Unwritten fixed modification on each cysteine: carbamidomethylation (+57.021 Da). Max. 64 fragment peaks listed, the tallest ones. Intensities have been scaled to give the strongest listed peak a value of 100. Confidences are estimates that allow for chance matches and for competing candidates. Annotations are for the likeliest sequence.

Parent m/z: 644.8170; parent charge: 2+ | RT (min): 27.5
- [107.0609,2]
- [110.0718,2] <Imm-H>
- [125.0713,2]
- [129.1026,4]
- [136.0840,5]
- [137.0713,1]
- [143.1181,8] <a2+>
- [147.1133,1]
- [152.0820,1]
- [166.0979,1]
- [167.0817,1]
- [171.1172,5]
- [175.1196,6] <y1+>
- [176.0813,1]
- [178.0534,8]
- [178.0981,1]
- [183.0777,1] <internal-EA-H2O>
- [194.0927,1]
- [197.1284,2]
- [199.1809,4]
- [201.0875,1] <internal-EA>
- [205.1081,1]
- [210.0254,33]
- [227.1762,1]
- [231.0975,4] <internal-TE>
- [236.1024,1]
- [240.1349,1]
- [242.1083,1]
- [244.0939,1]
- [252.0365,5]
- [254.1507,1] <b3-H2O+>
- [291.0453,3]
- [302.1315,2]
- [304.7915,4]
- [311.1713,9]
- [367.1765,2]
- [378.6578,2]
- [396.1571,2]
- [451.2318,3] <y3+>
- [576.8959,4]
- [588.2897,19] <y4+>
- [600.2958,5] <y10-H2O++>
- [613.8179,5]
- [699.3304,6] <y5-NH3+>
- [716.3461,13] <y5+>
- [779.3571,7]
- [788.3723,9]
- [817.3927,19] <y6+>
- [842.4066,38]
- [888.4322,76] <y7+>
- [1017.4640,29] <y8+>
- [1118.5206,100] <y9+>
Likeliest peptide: AVTEATQHFER
Estimated probability: 0.99
Modified residues: none
Formula: C55H85N17O19
Mass error: -1.0 ppm
Share of listed intensity explained: 63%
Backbone bonds with an ion: 8 of 10
Protein match: NAD(P) transhydrogenase, mitochondrial (CHLRE_01g054500v5, A8JCP5)
Position in protein: 211-221
Measured neutral mass: 1287.619 Da
Stretches of unproven order: A1-V2, F9-E10

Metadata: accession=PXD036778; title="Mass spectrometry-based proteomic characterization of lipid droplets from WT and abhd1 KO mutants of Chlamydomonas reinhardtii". Organism of origin: Chlamydomonas reinhardtii. Lipid droplets were isolated from nitrogen-starved Chlamydomonas reinhardtii wild type and two abhd1 insertional knockout mutants. Label-free proteomics compares the LD protein composition between the mutants and wild type, with three replicates each. Sample details: material: isolated lipid droplets; treatment: nitrogen starvation; genotype: abhd1-2 knockout. Proteins were cut into peptides with trypsin. For these measurements the instrument was Q Exactive HF.